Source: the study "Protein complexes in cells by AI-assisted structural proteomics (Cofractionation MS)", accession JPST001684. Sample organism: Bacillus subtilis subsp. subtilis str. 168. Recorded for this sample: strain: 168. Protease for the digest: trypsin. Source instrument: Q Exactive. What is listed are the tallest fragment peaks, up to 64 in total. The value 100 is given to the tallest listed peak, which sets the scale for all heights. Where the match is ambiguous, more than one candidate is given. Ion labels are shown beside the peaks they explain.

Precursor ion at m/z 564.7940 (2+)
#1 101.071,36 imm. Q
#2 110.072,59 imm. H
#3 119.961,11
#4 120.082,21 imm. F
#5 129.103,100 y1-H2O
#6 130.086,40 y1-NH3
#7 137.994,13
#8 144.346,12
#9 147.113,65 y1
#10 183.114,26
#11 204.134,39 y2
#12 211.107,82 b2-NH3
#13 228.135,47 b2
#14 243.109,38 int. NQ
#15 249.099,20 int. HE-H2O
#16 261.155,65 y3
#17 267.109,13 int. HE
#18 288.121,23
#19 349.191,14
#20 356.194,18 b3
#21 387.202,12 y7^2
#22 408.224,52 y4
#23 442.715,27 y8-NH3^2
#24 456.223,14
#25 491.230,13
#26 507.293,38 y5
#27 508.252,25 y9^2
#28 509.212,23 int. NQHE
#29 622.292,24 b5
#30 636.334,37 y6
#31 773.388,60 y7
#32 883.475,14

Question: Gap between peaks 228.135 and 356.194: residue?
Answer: The two peaks differ by 128.059; this matches glutamine (Q), residue mass 128.059.

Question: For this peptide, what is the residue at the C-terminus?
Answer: Lysine [K].

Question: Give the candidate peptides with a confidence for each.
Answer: {"INQHEVFGGK": 0.99}

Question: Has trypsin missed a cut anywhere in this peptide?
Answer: Zero.